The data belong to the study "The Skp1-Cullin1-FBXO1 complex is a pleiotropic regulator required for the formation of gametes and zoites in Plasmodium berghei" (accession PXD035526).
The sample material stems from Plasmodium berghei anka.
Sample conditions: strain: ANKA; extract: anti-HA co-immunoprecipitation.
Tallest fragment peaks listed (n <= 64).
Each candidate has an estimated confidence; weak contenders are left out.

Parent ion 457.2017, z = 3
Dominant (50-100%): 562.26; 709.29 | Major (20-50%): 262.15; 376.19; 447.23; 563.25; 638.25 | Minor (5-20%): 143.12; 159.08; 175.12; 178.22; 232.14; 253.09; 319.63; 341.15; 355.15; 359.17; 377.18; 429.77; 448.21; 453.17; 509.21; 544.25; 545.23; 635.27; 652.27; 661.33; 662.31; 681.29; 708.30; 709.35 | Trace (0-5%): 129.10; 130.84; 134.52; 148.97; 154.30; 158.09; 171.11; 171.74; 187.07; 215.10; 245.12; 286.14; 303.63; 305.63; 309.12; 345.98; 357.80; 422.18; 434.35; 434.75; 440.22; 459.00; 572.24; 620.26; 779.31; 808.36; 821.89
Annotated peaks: no assignments
Candidate sequences: no confident match
Measured neutral mass: 1368.583 Da